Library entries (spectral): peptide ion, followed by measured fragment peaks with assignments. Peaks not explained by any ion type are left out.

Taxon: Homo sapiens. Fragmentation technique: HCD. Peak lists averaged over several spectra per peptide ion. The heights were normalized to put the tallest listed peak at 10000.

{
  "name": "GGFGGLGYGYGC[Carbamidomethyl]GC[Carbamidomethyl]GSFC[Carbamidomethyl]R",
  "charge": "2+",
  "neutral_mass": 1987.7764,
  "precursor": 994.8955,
  "data": {"120.080": [776, "imm(F)"],"133.043": [1287, "imm(C(cam))"],"136.075": [684, "imm(Y)"],"175.118": [1111, "y1"],"228.133": [578, "int(GGL)"],"278.112": [723, "int(GYG)"],"482.214": [556, "y3"],"528.255": [815, "b7-H2O"],"626.268": [843, "y5"],"691.312": [1032, "b8-H2O"],"843.321": [2886, "y7"],"968.430": [701, "b11-H2O"],"1003.351": [991, "y8"],"1060.373": [6021, "y9"],"1223.434": [2681, "y10"],"1280.457": [10000, "y11"],"1443.522": [2952, "y12"],"1500.542": [7539, "y13"]}
}
Match probability: 0.99

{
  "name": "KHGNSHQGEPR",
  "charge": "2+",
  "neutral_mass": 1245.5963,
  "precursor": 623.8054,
  "data": {"110.071": [5752, "imm(H)"],"266.159": [2065, "b2"],"272.171": [10000, "y2"],"273.169": [1466, "y2 isotope"],"458.237": [1702, "y4"],"491.228": [1333, "y9++"],"559.758": [5718, "y10++"],"586.298": [1195, "y5"],"723.354": [1267, "y6"],"810.381": [1577, "y7"],"924.435": [1191, "y8"],"981.448": [7041, "y9"]}
}
Match probability: 0.99

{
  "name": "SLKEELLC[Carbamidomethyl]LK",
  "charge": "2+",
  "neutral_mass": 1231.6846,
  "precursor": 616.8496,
  "data": {"102.055": [300, "imm(E)"],"129.102": [10000, "y1-H2O"],"130.086": [798, "y1-NH3"],"133.043": [1285, "imm(C(cam))"],"147.113": [1787, "y1"],"173.128": [8066, "a2"],"201.123": [1465, "b2"],"215.139": [458, "int(EL-CO)"],"242.186": [629, "y2-H2O"],"243.134": [926, "int(EL)"],"246.127": [681, "int(LC[Carbamidomethyl]-CO)"],"259.093": [428, "int(EE)"],"260.197": [1641, "y2"],"274.122": [712, "int(LC[Carbamidomethyl])"],"329.218": [370, "b3"],"354.166": [378, "int(EEL-H2O)"],"372.176": [797, "int(EEL)"],"387.207": [414, "int(LLC[Carbamidomethyl])"],"420.227": [3083, "y3"],"440.250": [474, "b4-H2O"],"458.261": [1310, "b4"],"485.261": [458, "int(EELL)"],"500.272": [282, "int(LKEE)"],"508.279": [1505, "y8-NH3++"],"516.792": [6265, "y8++"],"533.311": [1913, "y4"],"573.334": [654, "y9++"],"587.304": [533, "b5"],"607.842": [338, "prec-H2O++"],"608.344": [399, "prec-H2O++ isotope"],"646.396": [1874, "y5"],"700.388": [764, "b6"],"757.427": [373, "y6-H2O"],"775.438": [3772, "y6"],"813.471": [863, "b7"],"886.470": [1481, "y7-H2O"],"904.480": [8535, "y7"],"973.502": [447, "b8"],"1032.575": [4016, "y8"]}
}
Match probability: 0.99

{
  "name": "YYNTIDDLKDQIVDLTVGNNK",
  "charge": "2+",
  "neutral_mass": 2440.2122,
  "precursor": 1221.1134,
  "data": {"129.102": [4331, "y1-H2O"],"136.076": [8638, "imm(Y)"],"147.113": [675, "y1"],"157.098": [496, "int(VG)"],"201.124": [603, "int(TV)"],"216.099": [471, "int(NT)"],"244.094": [495, "int(DQ)"],"244.131": [776, "y2-NH3"],"250.120": [8403, "int(YN-CO)"],"261.156": [2085, "y2"],"278.115": [10000, "int(YN)"],"299.141": [428, "a2"],"375.201": [1054, "y3"],"415.196": [428, "y4-NH3"],"432.222": [7324, "y4"],"531.291": [3257, "y5"],"632.339": [3379, "y6"],"745.423": [3176, "y7"],"860.451": [3271, "y8"],"959.520": [2935, "y9"],"1072.603": [508, "y10"],"1315.688": [1394, "y12"]}
}
Match probability: 0.98

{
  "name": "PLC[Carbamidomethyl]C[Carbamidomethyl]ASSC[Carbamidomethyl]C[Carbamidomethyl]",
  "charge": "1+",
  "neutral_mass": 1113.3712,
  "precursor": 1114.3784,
  "data": {"133.043": [1969, "imm(C(cam))"],"179.048": [612, "y1"],"183.149": [1697, "a2"],"211.144": [1660, "b2"],"232.074": [785, "int(C[Carbamidomethyl]A)"],"248.070": [937, "int(SC[Carbamidomethyl])"],"321.069": [3725, "y2-H2O"],"339.079": [4001, "y2"],"343.180": [1496, "a3"],"371.175": [9292, "b3"],"392.106": [5333, "int(C[Carbamidomethyl]C[Carbamidomethyl]A)"],"426.111": [1738, "y3"],"479.138": [3371, "int(C[Carbamidomethyl]C[Carbamidomethyl]AS)"],"503.211": [2539, "a4"],"513.143": [2206, "y4"],"531.206": [6431, "b4"],"566.170": [2172, "y5-H2O"],"574.248": [4454, "a5"],"584.181": [2056, "y5"],"602.243": [10000, "b5"],"661.279": [1301, "a6"],"671.263": [2604, "b6-H2O"],"689.275": [6623, "b6"],"726.200": [1829, "y6-H2O"],"744.211": [3920, "y6"],"748.310": [1081, "a7"],"758.297": [3104, "b7-H2O"],"776.307": [2940, "b7"],"886.230": [1294, "y7-H2O"],"904.242": [6420, "y7"],"908.341": [1466, "a8"],"918.328": [2171, "b8-H2O"],"936.338": [2885, "b8"],"1017.324": [912, "y8"],"1096.369": [3171, "prec-H2O"]}
}
Match probability: 0.99